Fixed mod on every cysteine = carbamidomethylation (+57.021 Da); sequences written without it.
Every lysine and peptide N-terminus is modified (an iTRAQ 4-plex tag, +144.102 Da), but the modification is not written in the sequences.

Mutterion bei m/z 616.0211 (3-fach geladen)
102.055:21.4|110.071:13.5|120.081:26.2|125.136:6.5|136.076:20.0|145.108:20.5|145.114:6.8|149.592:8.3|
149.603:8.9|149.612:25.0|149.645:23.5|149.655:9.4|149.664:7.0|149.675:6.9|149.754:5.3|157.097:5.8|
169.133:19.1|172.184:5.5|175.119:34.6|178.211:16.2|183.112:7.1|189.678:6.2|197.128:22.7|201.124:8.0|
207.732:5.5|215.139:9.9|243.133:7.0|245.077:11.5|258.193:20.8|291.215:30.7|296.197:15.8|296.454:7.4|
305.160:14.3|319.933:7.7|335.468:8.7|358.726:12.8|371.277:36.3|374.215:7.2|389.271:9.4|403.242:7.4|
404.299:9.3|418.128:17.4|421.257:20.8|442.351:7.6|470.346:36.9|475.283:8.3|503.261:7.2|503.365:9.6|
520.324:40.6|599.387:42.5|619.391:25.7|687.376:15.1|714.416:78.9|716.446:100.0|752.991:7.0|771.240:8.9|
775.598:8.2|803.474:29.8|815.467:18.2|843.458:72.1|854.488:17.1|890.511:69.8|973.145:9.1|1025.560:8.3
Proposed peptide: ILVEDELSSPVVVFR
How sure: 0.99
Calculated monoisotopic mass: 1845.0370 Da
Share of listed intensity explained: 70%
Backbone bonds with an ion: 13 of 14
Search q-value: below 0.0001
Source protein: Pyridoxal-dependent decarboxylase domain-containing protein 1 (Pdxdc1, Q99K01)
Residues: 379-393
Protein's organism: Mus musculus
Residues whose order the peaks leave open: V13-F14
Fragment annotation:
102.055:21.4 (imm. E)|110.071:13.5 (none)|120.081:26.2 (imm. F)|125.136:6.5 (none)|136.076:20.0 (none)|145.108:20.5 (intact tag)|145.114:6.8 (none)|149.592:8.3 (none)|
149.603:8.9 (none)|149.612:25.0 (none)|149.645:23.5 (none)|149.655:9.4 (none)|149.664:7.0 (none)|149.675:6.9 (none)|149.754:5.3 (none)|157.097:5.8 (none)|
169.133:19.1 (int. PV-CO)|172.184:5.5 (none)|175.119:34.6 (y1)|178.211:16.2 (none)|183.112:7.1 (int. LS-H2O)|189.678:6.2 (none)|197.128:22.7 (int. PV)|201.124:8.0 (int. LS)|
207.732:5.5 (none)|215.139:9.9 (int. EL-CO)|243.133:7.0 (int. EL)|245.077:11.5 (int. ED)|258.193:20.8 (b1)|291.215:30.7 (none)|296.197:15.8 (int. PVV)|296.454:7.4 (none)|
305.160:14.3 (y2-NH3)|319.933:7.7 (none)|335.468:8.7 (none)|358.726:12.8 (y6++)|371.277:36.3 (b2)|374.215:7.2 (none)|389.271:9.4 (none)|403.242:7.4 (y3-H2O)|
404.299:9.3 (none)|418.128:17.4 (none)|421.257:20.8 (y3)|442.351:7.6 (a3)|470.346:36.9 (b3)|475.283:8.3 (none)|503.261:7.2 (none)|503.365:9.6 (none)|
520.324:40.6 (y4)|599.387:42.5 (b4)|619.391:25.7 (y5)|687.376:15.1 (none)|714.416:78.9 (b5)|716.446:100.0 (y6)|752.991:7.0 (none)|771.240:8.9 (none)|
775.598:8.2 (none)|803.474:29.8 (y7)|815.467:18.2 (a6)|843.458:72.1 (b6)|854.488:17.1 (none)|890.511:69.8 (y8)|973.145:9.1 (none)|1025.560:8.3 (b8-H2O)

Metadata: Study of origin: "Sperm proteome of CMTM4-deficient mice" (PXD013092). Species of origin: Mus musculus. Recorded for this sample: material: sperm; itraq mix: Cmtm4 knockout and wild type. Digestion protease: trypsin. The data come from Q Exactive.